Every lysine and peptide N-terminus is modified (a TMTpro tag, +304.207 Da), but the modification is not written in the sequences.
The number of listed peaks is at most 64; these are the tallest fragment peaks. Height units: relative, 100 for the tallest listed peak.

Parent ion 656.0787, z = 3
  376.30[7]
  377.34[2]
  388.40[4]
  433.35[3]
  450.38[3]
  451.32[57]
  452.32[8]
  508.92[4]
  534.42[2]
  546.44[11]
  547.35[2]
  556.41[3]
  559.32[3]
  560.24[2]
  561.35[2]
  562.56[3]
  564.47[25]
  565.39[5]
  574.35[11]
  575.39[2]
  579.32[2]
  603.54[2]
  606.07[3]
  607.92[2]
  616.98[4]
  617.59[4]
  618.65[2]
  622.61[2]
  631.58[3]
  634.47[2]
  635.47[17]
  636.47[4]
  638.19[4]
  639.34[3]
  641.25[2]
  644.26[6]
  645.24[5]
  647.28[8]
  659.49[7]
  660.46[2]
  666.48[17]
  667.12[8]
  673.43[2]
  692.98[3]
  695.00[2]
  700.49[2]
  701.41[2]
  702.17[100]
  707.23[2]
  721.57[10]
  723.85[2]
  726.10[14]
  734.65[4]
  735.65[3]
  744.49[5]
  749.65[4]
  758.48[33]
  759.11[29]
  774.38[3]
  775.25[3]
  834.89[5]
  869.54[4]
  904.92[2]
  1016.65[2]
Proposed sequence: QLIPIFTDVALK (confidence 99%)
Mods: only the fixed ones; Elemental formula: C81[13C]14H158N16[15N]4O23; Mass error: -0.9 ppm; Cleavages seen: 9 of 11; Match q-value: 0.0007; Source protein: General transcription factor 3C polypeptide 4 (GTF3C4, Q9UKN8); Protein positions: 449-460; Taxon: Homo sapiens; Precursor neutral mass: 1965.214 Da
Ions assigned: y(1) (451.32), y(1) 13C (452.32), b(2) (546.44), b(2) 13C (547.35), y(2) (564.47), y(2) 13C (565.39), y(8) 2+ (606.07), a(3) (631.58), y(3) (635.47), y(3) 13C (636.47), b(3) (659.49), b(3) 13C (660.46), b(9) 2+ (666.48), b(10) 2+ (702.17), y(4) (734.65), b(11) 2+ (758.48), b(5) (869.54), b(6) (1016.65)

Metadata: The sample material stems from Homo sapiens. Conditions of this sample: strain: HEK293T; material: cultured cells; extract: AHA-labelled newly synthesized proteins, streptavidin enrichment. Protease for the digest: trypsin. Acquired on Orbitrap Fusion Lumos with CID. MS2 resolution: low (0.5 m/z tolerance).